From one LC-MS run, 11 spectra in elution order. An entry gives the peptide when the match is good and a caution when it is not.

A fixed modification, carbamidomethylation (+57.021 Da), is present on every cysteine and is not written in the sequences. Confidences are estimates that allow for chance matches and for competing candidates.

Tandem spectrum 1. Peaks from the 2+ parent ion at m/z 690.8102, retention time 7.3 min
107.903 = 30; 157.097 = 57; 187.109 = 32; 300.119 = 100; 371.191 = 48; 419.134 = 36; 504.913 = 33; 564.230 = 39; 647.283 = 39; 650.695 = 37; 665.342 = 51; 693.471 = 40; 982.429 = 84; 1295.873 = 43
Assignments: 665.342 = y6, 982.429 = y9 +SDD, 647.283 = y12 2+ +PDV, 300.119 = b3 +SPD, 157.097 = a2, 187.109 = internal-VS
Candidates:
1. SPDVSDDSESSKK	90%
Mods: none | Calculated mass: 1379.6052 Da | Share of listed intensity explained: 54% | Bonds covered: 4 of 12 | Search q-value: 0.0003 | Order not shown by the fragments: P2-D3, S5-D7, S8-K13

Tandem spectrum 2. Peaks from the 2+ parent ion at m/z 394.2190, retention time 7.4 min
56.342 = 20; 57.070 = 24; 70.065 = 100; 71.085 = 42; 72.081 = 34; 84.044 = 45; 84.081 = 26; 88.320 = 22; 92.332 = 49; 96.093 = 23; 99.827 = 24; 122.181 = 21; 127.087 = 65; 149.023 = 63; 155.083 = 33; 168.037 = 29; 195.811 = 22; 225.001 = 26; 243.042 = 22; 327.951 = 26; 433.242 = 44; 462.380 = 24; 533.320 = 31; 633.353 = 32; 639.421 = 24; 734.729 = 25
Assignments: 433.242 = y4, 633.353 = y6 +TV, 155.083 = b2 +GP, 127.087 = a2, 70.065 = imm P, 72.081 = imm V, 84.081 = imm K-NH3
Candidates:
1. GPTVANTK	85%
Mods: none | Calculated mass: 786.4236 Da | Share of listed intensity explained: 37% | Bonds covered: 2 of 7 | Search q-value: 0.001 | Order not shown by the fragments: G1-P2, T3-V4, A5-K8

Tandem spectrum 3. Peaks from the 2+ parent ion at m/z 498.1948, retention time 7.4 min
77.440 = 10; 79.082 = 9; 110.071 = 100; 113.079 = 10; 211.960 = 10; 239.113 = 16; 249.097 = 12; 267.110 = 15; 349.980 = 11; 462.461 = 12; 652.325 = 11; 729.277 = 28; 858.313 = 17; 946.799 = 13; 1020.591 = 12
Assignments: 729.277 = y5, 858.313 = y6 +E, 267.110 = b2 +HE, 249.097 = b2-H2O, 239.113 = a2, 110.071 = imm H
Candidates:
1. HECACYR	90%
Mods: only the fixed ones | Calculated mass: 994.3749 Da | Share of listed intensity explained: 66% | Bonds covered: 2 of 6 | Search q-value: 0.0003 | Order not shown by the fragments: C3-R7

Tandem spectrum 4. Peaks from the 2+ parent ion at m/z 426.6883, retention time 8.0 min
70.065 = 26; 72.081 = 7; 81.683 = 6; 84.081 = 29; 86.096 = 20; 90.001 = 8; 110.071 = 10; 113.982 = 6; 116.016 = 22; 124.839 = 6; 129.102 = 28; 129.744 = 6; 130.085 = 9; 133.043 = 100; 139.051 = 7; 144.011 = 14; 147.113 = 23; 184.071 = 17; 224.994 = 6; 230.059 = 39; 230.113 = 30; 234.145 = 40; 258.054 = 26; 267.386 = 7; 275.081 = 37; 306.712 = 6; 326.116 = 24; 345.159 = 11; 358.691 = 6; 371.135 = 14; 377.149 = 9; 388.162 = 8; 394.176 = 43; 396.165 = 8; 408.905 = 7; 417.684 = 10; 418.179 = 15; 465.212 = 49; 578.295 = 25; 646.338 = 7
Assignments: 147.113 = y1 +K, 234.145 = y2 +S, 394.176 = y3 +C, 465.212 = y4 +A, 578.295 = y5 +L, 275.081 = b2 +CN, 388.162 = b3 +L, 129.102 = y1-H2O, 130.085 = y1-NH3, 377.149 = y3-NH3, 258.054 = b2-NH3, 371.135 = b3-NH3, 133.043 = a1, 417.684 = p-H2O 2+, 418.179 = p-NH3 2+, 345.159 = internal-LAC, 84.081 = imm K-NH3, 86.096 = imm L/I
Candidates:
1. CNLACSK	99%
Mods: only the fixed ones | Calculated mass: 851.3630 Da | Share of listed intensity explained: 64% | Bonds covered: 5 of 6 | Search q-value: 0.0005 | Order not shown by the fragments: C1-N2

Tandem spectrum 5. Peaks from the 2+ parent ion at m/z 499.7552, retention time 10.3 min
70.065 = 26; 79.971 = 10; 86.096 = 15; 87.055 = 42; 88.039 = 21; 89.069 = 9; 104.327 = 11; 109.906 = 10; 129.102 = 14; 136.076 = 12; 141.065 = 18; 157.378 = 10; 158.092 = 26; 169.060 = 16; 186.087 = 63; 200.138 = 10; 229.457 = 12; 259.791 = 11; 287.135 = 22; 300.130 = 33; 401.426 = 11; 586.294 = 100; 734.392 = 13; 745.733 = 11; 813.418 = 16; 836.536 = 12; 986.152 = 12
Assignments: 586.294 = y5, 813.418 = y7 +NI, 186.087 = b2 +NA, 300.130 = b3 +N, 287.135 = y2-NH3, 169.060 = b2-NH3, 87.055 = a1, 158.092 = a2, 70.065 = imm P, 86.096 = imm L/I
Candidates:
1. NANIPNAER	90%
Mods: none | Calculated mass: 997.4941 Da | Share of listed intensity explained: 63% | Bonds covered: 3 of 8 | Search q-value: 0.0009 | Order not shown by the fragments: N1-A2, P5-R9

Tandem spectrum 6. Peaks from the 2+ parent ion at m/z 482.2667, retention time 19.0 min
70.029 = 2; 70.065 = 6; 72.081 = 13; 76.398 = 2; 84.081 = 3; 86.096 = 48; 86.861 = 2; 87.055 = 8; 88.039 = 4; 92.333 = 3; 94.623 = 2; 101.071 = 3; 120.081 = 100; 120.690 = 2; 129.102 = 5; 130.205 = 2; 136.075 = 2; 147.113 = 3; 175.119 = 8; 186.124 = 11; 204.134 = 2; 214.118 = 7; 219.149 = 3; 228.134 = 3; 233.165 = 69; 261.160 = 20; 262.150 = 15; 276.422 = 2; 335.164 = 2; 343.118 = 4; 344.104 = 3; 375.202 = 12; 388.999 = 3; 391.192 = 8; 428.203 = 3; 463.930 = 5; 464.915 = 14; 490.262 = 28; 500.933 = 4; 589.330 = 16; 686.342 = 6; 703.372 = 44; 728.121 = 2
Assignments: 175.119 = y1 +R, 262.150 = y2 +S, 391.192 = y3 +E, 490.262 = y4 +V, 589.330 = y5 +V, 703.372 = y6 +N, 261.160 = b2 +FL, 375.202 = b3 +N, 686.342 = y6-NH3, 233.165 = a2, 186.124 = internal-NV-CO, 214.118 = internal-NV, 228.134 = internal-LN, 72.081 = imm V, 86.096 = imm L/I, 87.055 = imm N, 120.081 = imm F
Candidates:
1. FLNVVESR	99%
Mods: none | Calculated mass: 962.5185 Da | Share of listed intensity explained: 82% | Bonds covered: 6 of 7 | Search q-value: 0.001 | Order not shown by the fragments: F1-L2

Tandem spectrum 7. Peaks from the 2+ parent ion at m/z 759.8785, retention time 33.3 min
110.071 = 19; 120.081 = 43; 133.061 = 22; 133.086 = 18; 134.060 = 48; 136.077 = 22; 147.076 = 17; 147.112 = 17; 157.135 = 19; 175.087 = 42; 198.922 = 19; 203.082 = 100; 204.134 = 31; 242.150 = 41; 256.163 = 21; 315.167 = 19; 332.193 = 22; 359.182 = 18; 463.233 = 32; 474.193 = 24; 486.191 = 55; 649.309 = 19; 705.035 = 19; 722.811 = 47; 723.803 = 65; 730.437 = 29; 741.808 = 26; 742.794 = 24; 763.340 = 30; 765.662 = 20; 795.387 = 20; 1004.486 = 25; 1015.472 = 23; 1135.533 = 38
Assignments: 147.112 = y1 +K, 204.134 = y2 +G, 332.193 = y3 +Q, 463.233 = y4 +M, 649.309 = y5 +W, 763.340 = y6 +N, 1004.486 = y8 +LQ, 1135.533 = y9 +M, 256.163 = b3 +AAL, 315.167 = y3-NH3
Candidates:
1. AALQMLQNWMQGK	99%
Mods: none | Calculated mass: 1517.7483 Da | Share of listed intensity explained: 25% | Bonds covered: 9 of 12 | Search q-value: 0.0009 | Order not shown by the fragments: A1-L3, L6-Q7

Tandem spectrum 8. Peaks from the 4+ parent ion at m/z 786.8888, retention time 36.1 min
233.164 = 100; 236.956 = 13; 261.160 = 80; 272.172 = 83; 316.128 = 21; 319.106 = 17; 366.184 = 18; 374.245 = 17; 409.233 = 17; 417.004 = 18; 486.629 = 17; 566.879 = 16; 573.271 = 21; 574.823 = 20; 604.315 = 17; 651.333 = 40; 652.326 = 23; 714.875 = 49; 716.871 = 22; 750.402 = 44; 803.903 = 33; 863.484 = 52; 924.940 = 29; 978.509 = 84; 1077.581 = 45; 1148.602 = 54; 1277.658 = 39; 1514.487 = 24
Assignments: 272.172 = y2 +PR, 409.233 = y3 +H, 651.333 = y5 +QN, 750.402 = y6 +V, 863.484 = y7 +I, 978.509 = y8 +D, 1077.581 = y9 +V, 1277.658 = y11 +EA, 803.903 = y14 2+ +SNQ, 261.160 = b2 +FL, 374.245 = b3 +I, 924.940 = y16-NH3 2+, 233.164 = a2, 316.128 = internal-WE
Candidates:
1. FLIFASDGLWEQMSNQEAVDIVQNHPR	90%
Mods: none | Calculated mass: 3143.5135 Da | Share of listed intensity explained: 67% | Bonds covered: 11 of 26 | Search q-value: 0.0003 | Order not shown by the fragments: F1-L2, F4-M13, S14-Q16, E17-A18, Q23-N24, P26-R27

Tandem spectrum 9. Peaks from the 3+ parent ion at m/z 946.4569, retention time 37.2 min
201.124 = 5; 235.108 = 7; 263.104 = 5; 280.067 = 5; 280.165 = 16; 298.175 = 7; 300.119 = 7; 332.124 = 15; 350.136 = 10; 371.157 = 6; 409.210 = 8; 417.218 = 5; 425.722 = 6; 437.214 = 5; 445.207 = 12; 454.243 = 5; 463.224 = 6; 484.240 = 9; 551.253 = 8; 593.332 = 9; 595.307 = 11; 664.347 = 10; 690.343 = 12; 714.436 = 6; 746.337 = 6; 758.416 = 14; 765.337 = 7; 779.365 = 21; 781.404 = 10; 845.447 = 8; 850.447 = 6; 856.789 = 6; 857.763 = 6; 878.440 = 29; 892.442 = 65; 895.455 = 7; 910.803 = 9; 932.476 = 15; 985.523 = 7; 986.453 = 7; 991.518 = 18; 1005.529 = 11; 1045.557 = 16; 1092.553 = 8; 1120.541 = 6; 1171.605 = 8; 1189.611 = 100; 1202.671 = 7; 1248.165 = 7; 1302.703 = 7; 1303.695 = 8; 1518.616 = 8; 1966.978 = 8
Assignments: 409.210 = y3 +FDK, 593.332 = y5 +AI, 892.442 = y8 +PSD, 1005.529 = y9 +L, 1092.553 = y10 +S, 1189.611 = y11 +P, 595.307 = y11 2+, 1302.703 = y12 +L, 263.104 = b2 +DF, 350.136 = b3 +S, 463.224 = b4 +L, 690.343 = b6 +QV, 1171.605 = y11-H2O, 332.124 = b3-H2O, 445.207 = b4-H2O, 235.108 = a2, 201.124 = internal-SL, 280.165 = internal-LPS-H2O, 298.175 = internal-LPS, 300.119 = internal-PSD, 371.157 = internal-PSDA, 484.240 = internal-PSDAI, 1303.695 = y12 isotope
Candidates:
1. DFSLQVGNQESGCLLPSLPSDAIFDK	90%
Mods: only the fixed ones | Calculated mass: 2836.3589 Da | Share of listed intensity explained: 56% | Bonds covered: 11 of 25 | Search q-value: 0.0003 | Order not shown by the fragments: D1-F2, Q5-V6, G7-L14, P19-D21, A22-I23, F24-K26

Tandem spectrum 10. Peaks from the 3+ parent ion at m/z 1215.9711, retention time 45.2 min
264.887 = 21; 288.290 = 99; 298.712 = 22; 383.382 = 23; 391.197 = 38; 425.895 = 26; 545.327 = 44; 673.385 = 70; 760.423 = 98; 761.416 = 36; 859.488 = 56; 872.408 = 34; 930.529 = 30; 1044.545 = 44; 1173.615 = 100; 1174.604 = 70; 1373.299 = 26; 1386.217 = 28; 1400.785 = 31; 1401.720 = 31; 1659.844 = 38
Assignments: 545.327 = y5, 673.385 = y7 +GA, 760.423 = y8 +S, 859.488 = y9 +V, 930.529 = y10 +A, 1173.615 = y12 +EN, 1659.844 = y16, 391.197 = b3 +YIN, 872.408 = b8-NH3
Candidates:
1. YINVGNEVKPSVGGFLLQAMQNIENAVSGAGLEVK	60%

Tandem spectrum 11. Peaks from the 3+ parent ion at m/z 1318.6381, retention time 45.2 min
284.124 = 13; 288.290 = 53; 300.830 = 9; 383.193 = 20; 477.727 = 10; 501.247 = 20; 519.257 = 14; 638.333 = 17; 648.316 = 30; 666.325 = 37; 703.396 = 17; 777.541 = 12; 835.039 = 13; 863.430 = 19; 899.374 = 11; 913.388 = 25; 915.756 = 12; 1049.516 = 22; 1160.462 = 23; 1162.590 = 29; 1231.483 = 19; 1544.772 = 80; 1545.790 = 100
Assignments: 703.396 = y6, 863.430 = y7 +C, 1049.516 = y8 +W, 1162.590 = y9 +L, 1544.772 = y13, 519.257 = b6, 666.325 = b7 +F, 501.247 = b6-H2O, 648.316 = b7-H2O, 638.333 = a7, 284.124 = internal-PDA, 383.193 = internal-VPDA
Candidates:
1. GGFSGLFPDSSYDAYNFAILTSVPDAVLWCDVQLTK	60%

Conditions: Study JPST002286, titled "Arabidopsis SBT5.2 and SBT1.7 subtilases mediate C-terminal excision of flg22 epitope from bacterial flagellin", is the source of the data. The sample: organism: Arabidopsis thaliana; strain: Columbia; material: native 2D gel piece of submerged culture medium; genotype: wild type; medium: B5 liquid medium with 1% sucrose; extract: in-gel Lys-C/trypsin digest; in-gel activity: highest active spot. Protein cleavage by trypsin. Mass spectrometer: Q Exactive. Fragmentation method: HCD.